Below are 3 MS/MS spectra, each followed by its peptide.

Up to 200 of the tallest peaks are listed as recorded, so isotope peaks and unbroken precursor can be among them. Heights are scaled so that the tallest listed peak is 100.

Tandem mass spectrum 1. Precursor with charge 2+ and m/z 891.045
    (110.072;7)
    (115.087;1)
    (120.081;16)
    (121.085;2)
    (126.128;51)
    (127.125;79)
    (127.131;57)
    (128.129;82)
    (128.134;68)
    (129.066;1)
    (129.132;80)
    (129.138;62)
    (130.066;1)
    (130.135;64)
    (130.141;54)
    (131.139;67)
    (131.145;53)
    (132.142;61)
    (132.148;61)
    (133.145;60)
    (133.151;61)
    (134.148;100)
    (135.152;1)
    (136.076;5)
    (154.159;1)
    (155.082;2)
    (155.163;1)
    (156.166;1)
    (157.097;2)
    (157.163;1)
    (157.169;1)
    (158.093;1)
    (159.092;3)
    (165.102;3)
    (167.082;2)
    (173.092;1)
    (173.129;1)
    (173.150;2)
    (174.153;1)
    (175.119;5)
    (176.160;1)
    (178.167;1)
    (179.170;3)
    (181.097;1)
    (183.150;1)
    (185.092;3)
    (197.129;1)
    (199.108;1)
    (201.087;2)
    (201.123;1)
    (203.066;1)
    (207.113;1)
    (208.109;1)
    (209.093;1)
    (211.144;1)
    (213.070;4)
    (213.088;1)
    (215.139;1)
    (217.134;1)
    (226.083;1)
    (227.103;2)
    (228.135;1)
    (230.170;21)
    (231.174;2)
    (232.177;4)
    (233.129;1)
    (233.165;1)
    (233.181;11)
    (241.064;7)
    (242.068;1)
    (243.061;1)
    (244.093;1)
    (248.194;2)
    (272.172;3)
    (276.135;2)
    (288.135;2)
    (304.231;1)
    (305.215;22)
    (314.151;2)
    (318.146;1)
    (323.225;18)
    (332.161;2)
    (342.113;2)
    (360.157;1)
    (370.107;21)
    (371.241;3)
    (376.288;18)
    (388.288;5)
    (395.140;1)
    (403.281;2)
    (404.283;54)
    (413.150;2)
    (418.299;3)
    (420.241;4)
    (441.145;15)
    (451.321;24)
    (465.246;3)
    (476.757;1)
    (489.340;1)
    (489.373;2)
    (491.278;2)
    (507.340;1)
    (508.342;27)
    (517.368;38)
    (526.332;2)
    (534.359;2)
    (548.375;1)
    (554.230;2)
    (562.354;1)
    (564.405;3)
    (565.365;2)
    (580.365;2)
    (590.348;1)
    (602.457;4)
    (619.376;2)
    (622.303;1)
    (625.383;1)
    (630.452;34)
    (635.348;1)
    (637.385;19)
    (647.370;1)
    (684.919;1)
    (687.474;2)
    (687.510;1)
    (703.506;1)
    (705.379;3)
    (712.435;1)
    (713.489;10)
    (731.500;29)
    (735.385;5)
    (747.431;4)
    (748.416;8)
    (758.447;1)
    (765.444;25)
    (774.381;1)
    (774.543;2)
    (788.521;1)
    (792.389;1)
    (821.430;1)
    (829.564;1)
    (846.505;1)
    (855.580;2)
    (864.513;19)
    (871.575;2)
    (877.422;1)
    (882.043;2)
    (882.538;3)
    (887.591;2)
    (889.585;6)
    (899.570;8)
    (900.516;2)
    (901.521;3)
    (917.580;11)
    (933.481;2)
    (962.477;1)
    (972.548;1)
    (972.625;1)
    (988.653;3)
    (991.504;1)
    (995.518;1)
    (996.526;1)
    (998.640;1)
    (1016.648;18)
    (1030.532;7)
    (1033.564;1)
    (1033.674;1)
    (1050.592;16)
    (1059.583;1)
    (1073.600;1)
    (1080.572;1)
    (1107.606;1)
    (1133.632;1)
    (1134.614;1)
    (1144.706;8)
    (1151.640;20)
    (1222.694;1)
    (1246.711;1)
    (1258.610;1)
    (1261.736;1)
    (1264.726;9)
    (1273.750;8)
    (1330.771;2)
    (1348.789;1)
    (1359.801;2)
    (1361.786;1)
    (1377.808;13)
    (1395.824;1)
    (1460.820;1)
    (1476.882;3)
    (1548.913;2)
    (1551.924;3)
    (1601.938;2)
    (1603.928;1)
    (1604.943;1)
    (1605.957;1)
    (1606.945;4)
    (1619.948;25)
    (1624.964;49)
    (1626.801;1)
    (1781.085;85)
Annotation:
- y1, 451.321
- y2, 508.342
- y3, 637.385
- y4, 765.444
- y5, 864.513
- y6, 1050.592
- y7, 1151.640
- y8, 1264.726
- y9, 1377.808
- b1, 404.283
- b2, 517.368
- b3, 630.452
- b4, 731.500
- b5, 917.580
- b6, 1016.648
- b7, 1144.706
- b8, 1273.750
- b9, 1330.771
- y3-H2O, 619.376
- y4-H2O, 747.431
- y4-NH3, 748.416
- y5-H2O, 846.505
- y6-NH3, 1033.564
- y7-H2O, 1133.632
- y7-NH3, 1134.614
- y8-H2O, 1246.711
- y9-H2O, 1359.801
- b4-H2O, 713.489
- b5-H2O, 899.570
- b6-H2O, 998.640
- a1, 376.288
- a2, 489.373
- a3, 602.457
- a4, 703.506
- a5, 889.585
- a6, 988.653
- parent-H2O++, 882.043
- parent, 1781.085
- int LT-H2O, 197.129
- int LT, 215.139
- int VQ, 228.135
- int TW, 288.135
- imm(W), 159.092
- intact tag, 305.215
- reporter ion, 126.128
- reporter ion, 127.125
- reporter ion, 127.131
- reporter ion, 128.129
- reporter ion, 128.134
- reporter ion, 129.132
- reporter ion, 129.138
- reporter ion, 130.135
- reporter ion, 130.141
- reporter ion, 131.139
- reporter ion, 131.145
- reporter ion, 132.142
- reporter ion, 132.148
- reporter ion, 133.145
- reporter ion, 133.151
- reporter ion, 134.148
- reporter ion, 135.152
- parent-H2O++ iso1, 882.538
Assignment: (tmtpro)-VLLTWVQEGK(tmtpro)
ID confidence: 99%
Explained intensity: 81%
Protein match: Prostaglandin reductase 1 (PTGR1, A0A9F2MXY8)

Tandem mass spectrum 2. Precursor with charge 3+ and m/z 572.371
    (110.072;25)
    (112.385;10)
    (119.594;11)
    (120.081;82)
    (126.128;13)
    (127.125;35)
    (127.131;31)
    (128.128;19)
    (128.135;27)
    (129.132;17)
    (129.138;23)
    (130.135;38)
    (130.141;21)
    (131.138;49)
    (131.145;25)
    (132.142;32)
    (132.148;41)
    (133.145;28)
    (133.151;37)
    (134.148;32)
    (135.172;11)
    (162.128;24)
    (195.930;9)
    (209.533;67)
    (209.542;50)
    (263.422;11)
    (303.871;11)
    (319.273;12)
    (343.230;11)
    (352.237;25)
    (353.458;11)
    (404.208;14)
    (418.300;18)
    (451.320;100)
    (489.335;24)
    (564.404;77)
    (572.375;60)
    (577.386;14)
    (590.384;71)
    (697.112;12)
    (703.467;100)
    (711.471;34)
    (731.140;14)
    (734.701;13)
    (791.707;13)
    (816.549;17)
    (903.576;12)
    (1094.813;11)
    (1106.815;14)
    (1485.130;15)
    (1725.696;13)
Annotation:
- y1, 451.320
- y2, 564.404
- y3, 711.471
- b1, 418.300
- b2, 489.335
- b3, 590.384
- b4, 703.467
- b5, 816.549
- b6, 903.576
- imm(F), 120.081
- reporter ion, 126.128
- reporter ion, 127.125
- reporter ion, 127.131
- reporter ion, 128.128
- reporter ion, 128.135
- reporter ion, 129.132
- reporter ion, 129.138
- reporter ion, 130.135
- reporter ion, 130.141
- reporter ion, 131.138
- reporter ion, 131.145
- reporter ion, 132.142
- reporter ion, 132.148
- reporter ion, 133.145
- reporter ion, 133.151
- reporter ion, 134.148
Assignment: (tmtpro)-IATLISTFLK(tmtpro)
ID confidence: 99%
Explained intensity: 68%
Protein match: Phosphoacetylglucosamine mutase (PGM3, A0A9F5IP05)

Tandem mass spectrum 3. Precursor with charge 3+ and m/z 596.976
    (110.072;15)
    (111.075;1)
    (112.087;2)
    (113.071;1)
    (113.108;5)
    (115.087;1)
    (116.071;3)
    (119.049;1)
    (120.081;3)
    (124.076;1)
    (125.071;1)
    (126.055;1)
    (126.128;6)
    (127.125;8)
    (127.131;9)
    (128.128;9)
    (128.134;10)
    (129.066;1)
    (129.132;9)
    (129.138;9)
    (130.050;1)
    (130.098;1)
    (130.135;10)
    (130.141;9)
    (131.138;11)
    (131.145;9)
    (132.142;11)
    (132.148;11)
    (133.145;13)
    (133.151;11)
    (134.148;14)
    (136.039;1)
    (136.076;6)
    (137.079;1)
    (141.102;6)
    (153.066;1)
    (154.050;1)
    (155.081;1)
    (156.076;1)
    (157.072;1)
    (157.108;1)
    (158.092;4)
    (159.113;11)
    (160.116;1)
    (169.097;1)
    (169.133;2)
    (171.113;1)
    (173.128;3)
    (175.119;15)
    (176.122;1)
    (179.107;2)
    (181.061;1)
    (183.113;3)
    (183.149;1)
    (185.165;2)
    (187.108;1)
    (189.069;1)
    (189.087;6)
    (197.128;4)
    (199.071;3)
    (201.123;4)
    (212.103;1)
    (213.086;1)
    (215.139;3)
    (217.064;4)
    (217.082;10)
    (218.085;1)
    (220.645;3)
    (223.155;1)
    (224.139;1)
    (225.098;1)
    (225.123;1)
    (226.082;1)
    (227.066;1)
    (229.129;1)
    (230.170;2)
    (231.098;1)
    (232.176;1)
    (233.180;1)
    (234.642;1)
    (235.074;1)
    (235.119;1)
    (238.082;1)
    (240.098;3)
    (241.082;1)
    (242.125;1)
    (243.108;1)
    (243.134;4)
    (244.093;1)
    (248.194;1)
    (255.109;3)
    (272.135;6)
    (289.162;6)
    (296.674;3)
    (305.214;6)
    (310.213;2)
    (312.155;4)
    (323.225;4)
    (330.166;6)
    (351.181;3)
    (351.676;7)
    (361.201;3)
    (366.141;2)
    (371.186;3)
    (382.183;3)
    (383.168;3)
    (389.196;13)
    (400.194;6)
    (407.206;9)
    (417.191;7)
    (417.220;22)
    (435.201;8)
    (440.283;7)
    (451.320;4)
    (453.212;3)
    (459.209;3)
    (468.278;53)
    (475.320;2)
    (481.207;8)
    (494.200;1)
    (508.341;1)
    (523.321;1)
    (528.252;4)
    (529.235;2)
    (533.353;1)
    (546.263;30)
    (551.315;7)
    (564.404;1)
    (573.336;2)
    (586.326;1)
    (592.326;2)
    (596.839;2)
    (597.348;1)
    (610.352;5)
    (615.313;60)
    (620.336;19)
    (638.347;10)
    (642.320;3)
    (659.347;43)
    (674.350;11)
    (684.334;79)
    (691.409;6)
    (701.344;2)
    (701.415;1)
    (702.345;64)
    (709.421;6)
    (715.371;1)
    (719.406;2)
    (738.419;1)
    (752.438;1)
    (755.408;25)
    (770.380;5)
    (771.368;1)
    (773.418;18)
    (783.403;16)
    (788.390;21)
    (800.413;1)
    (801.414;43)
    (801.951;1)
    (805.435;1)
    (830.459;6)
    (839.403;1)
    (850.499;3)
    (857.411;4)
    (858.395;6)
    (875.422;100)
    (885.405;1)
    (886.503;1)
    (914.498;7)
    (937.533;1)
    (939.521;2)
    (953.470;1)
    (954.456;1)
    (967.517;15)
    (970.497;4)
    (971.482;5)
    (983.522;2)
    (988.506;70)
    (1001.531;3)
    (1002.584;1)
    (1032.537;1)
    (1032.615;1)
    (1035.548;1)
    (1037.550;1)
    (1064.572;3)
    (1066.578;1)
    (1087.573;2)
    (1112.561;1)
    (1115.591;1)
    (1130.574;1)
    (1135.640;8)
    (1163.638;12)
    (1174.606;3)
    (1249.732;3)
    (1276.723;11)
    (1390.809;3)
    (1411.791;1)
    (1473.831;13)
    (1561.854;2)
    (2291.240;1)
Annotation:
- y1, 175.119
- y2, 289.162
- y3, 417.220
- y4, 546.263
- y5, 659.347
- y6, 788.390
- y7, 875.422
- y8, 988.506
- y9, 1087.573
- y10, 1174.606
- b1, 468.278
- b2, 615.313
- b3, 702.345
- b4, 801.414
- b5, 914.498
- b6, 1001.531
- b7, 1130.574
- y1-H2O, 157.108
- y1-NH3, 158.092
- y2-NH3, 272.135
- y3-NH3, 400.194
- y4-H2O, 528.252
- y4-NH3, 529.235
- y5-NH3, 642.320
- y6-H2O, 770.380
- y6-NH3, 771.368
- y7-H2O, 857.411
- y7-NH3, 858.395
- y8-H2O, 970.497
- y8-NH3, 971.482
- b2-CH4SO, 551.315
- b3-CH4SO, 638.347
- b3-H2O, 684.334
- b4-H2O, 783.403
- b5-CH4SO, 850.499
- b6-CH4SO, 937.533
- b6-H2O, 983.522
- b7-CH4SO, 1066.578
- b7-H2O, 1112.561
- a1, 440.283
- a3, 674.350
- a4, 773.418
- a5, 886.503
- int SV-CO, 159.113
- int SV-H2O, 169.097
- int IS-CO, 173.128
- int IS-H2O, 183.113
- int SV, 187.108
- int SE-CO, 189.087
- int SE-H2O, 199.071
- int IS, 201.123
- int EL-CO, 215.139
- int M(ox)S-H2O, 217.064
- int SE, 217.082
- int EL-H2O, 225.123
- int M(ox)S, 235.074
- int QN, 243.108
- int EL, 243.134
- int ISE-H2O, 312.155
- int ISE, 330.166
- int SELE, 459.209
- imm(R-NH3), 112.087
- imm(Y), 136.076
- intact tag, 305.214
- reporter ion, 126.128
- reporter ion, 127.125
- reporter ion, 127.131
- reporter ion, 128.128
- reporter ion, 128.134
- reporter ion, 129.132
- reporter ion, 129.138
- reporter ion, 130.135
- reporter ion, 130.141
- reporter ion, 131.138
- reporter ion, 131.145
- reporter ion, 132.142
- reporter ion, 132.148
- reporter ion, 133.145
- reporter ion, 133.151
- reporter ion, 134.148
- imm(Y) iso1, 137.079
- int SV-CO iso1, 160.116
- y1 iso1, 176.122
- int SE iso1, 218.085
Assignment: (tmtpro)-YM(ox)SVISELEQNR
ID confidence: 99%
Explained intensity: 74%
Protein match: ATP synthase mitochondrial F1 complex assembly factor 1 (ATPAF1, A0A9F2R4A2)

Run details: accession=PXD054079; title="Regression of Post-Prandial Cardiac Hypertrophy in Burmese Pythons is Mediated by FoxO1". Origin (species): Python bivittatus. Enzymatic digestion was performed using trypsin. MS used: Q Exactive HF-X. Fragments with a clear isotope pattern were recalculated as singly charged ions.